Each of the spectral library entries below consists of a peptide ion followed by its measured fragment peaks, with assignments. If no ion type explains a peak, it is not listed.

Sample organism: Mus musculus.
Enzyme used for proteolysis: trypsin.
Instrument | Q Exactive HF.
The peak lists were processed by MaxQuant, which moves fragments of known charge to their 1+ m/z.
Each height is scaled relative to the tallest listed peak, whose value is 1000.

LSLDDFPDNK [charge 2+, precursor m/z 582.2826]
  147.113 (88) y1
  173.128 (1000) a2
  183.113 (38) b2-H2O
  201.123 (663) b2
  244.128 (44) y2-NH3
  261.155 (402) y2
  296.196 (33) b3-H2O
  314.206 (52) b3
  327.129 (76) int(PDN)
  344.146 (41) int(LDD)
  456.208 (78) y4-NH3
  473.235 (381) y4
  620.306 (168) y5
  735.329 (141) y6
  1050.472 (335) y9
Estimated probability: 99%

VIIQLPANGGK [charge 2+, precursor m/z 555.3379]
  147.113 (62) y1
  185.165 (489) a2
  213.160 (401) b2
  242.150 (319) int(IQ)
  261.156 (47) y3
  283.140 (44) int(PAN)
  326.243 (31) b3
  340.162 (33) int(PANG)
  355.234 (109) int(IIQ)
  375.199 (100) y4
  426.307 (18) a4
  437.276 (15) b4-NH3
  446.236 (28) y5
  454.302 (58) b4
  526.263 (83) y6-NH3
  543.288 (1000) y6
  546.825 (72) p-NH3++
  656.372 (587) y7
  767.406 (252) y8-NH3
  784.430 (242) y8
  897.515 (453) y9
  1010.594 (16) y10
Estimated probability: 99%